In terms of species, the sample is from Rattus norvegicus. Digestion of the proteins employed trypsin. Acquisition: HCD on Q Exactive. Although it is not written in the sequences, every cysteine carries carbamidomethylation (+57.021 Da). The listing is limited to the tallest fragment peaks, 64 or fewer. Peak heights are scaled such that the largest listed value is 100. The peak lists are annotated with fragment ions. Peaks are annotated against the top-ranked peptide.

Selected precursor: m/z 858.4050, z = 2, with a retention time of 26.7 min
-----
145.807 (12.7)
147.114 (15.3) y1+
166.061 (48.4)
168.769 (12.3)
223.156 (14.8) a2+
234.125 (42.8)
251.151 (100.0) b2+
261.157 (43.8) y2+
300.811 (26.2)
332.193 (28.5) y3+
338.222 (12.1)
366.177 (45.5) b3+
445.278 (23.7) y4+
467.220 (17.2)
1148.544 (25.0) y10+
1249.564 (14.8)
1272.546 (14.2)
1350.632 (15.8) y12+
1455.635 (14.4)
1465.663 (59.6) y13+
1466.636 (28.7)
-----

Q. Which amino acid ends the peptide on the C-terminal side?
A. Lysine, written K.

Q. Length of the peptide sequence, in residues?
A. Residues: 15.

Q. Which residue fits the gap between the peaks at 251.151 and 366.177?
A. The spacing of 115.026 matches aspartate (D), whose residue mass is 115.027.

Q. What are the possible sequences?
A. IHDTTGKDCQDIANK (prob. 99%)

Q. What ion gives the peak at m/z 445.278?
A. At m/z 445.278: y4+, corresponding to the last 4 residues (IANK), charge 1+.

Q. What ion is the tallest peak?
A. m/z 251.151, ion b2+, the first 2 residues (IH), charge 1+.

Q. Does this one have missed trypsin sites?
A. No cut occurred after K7, so the count is 1.